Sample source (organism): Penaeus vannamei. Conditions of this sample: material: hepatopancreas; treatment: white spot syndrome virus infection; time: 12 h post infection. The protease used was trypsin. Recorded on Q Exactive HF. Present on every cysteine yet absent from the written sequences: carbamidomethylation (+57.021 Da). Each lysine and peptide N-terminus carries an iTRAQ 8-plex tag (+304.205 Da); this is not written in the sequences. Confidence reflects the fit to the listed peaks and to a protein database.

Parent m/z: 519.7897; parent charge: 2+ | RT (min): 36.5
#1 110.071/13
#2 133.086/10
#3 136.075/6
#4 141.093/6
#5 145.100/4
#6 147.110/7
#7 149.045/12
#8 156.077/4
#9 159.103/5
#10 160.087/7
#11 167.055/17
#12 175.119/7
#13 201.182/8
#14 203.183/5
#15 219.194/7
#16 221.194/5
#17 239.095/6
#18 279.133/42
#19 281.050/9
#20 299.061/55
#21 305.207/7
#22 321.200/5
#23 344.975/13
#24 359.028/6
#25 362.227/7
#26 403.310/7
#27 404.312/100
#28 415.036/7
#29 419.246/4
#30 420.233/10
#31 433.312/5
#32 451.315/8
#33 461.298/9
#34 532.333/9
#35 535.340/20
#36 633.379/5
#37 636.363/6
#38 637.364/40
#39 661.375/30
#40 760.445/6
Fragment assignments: 136.08 -> immonium Y | 279.13 -> y2 | 305.21 -> intact tag | 362.23 -> b1 | 461.30 -> b2 | 532.33 -> b3 | 633.38 -> a4 | 661.38 -> b4 | 760.45 -> b5
Proposed peptide: GVAEVPY
Confidence: 95%
Also possible: none found
Chemical formula: C41[13C]7H75N10[15N]O14
Precursor error: -5.0 ppm
Intensity explained: 22%
Bonds covered: 5 of 6
Protein's organism: Penaeus vannamei